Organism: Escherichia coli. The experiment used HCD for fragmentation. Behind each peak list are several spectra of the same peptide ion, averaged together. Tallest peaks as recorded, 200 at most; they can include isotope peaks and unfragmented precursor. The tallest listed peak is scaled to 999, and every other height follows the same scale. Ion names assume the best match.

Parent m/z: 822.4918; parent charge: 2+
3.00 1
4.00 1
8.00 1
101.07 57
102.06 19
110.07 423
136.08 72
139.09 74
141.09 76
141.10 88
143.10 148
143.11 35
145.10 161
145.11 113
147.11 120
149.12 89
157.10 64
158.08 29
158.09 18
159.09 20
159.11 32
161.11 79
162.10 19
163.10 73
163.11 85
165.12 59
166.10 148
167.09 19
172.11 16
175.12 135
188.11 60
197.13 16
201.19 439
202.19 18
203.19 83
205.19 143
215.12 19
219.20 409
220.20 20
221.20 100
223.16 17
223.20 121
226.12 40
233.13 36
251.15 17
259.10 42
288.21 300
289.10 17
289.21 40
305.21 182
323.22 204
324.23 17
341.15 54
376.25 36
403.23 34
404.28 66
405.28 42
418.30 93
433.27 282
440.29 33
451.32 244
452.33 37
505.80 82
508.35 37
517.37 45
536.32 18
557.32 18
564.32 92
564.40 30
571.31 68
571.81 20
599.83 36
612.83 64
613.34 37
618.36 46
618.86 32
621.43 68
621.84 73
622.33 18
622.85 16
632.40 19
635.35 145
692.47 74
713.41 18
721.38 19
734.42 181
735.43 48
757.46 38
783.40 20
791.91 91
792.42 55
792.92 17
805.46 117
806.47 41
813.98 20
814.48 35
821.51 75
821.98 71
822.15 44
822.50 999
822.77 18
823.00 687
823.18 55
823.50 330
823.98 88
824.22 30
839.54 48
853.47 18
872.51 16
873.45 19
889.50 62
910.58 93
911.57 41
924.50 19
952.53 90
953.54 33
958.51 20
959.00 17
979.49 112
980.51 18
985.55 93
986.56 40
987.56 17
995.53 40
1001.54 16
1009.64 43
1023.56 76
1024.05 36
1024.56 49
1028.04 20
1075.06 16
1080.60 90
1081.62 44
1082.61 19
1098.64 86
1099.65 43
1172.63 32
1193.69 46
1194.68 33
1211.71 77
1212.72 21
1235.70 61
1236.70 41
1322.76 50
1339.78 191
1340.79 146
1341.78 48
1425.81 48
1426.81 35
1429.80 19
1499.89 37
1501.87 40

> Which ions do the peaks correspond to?
| m/z | ion |
|---|---|
| 101.07 | imm. Q |
| 305.21 | intact tag |
| 433.27 | b1 |
| 451.32 | y1 |
| 452.33 | y1 iso1 |
| 536.32 | a2 |
| 564.32 | b2 |
| 564.40 | y2 |
| 621.43 | y3 |
| 635.35 | b3 |
| 692.47 | y4 |
| 734.42 | b4 |
| 735.43 | b4 iso1 |
| 805.46 | b5 |
| 806.47 | b5 iso1 |
| 813.98 | precursor-NH3 2+ |
| 814.48 | precursor-NH3 2+ iso1 |
| 822.50 | precursor 2+ |
| 823.00 | precursor 2+ iso1 |
| 823.50 | precursor 2+ iso2 |
| 839.54 | y5 |
| 910.58 | y6 |
| 911.57 | y6 iso1 |
| 952.53 | b6 |
| 953.54 | b6 iso1 |
| 1009.64 | y7 |
| 1023.56 | b7 |
| 1024.56 | b7 iso1 |
| 1080.60 | b8 |
| 1081.62 | b8 iso1 |
| 1082.61 | b8 iso2 |
| 1193.69 | b9 |
| 1194.68 | b9 iso1 |
| 1211.71 | y9 |
| 1212.72 | y9 iso1 |

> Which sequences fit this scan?
(itraq8)-QMAVAFAGLK(itraq8)
Confidence in the match: high

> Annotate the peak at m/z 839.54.
The peak at m/z 839.54 is y5: the last 5 residues (FAGLK), charge 1+.